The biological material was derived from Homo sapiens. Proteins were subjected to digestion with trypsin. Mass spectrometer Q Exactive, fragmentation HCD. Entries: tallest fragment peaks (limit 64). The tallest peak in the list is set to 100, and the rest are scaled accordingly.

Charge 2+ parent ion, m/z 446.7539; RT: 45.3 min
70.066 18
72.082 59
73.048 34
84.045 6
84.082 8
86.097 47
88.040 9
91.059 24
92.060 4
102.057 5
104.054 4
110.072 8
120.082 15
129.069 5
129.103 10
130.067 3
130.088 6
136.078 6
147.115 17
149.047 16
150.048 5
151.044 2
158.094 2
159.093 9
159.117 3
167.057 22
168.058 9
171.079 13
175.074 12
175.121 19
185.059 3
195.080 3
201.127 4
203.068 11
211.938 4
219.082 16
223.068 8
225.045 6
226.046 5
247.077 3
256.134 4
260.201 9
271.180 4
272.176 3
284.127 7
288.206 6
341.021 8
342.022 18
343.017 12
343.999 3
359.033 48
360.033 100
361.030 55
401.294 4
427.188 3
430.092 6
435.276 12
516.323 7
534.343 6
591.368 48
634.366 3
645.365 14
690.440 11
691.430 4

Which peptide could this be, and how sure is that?
DSVGVFLR - high, 99%

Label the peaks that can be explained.
175.121 y1 +R, 288.206 y2 +L, 435.276 y3 +F, 534.343 y4 +V, 591.368 y5 +G, 690.440 y6 +V, 203.068 b2 +DS, 158.094 y1-NH3, 271.180 y2-NH3, 185.059 b2-H2O, 284.127 b3-H2O, 88.040 a1, 175.074 a2, 72.082 immonium V, 86.097 immonium L/I, 120.082 immonium F

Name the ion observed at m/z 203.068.
You are looking at b2 at m/z 203.068, which corresponds to the first 2 residues (DS), charge 1+.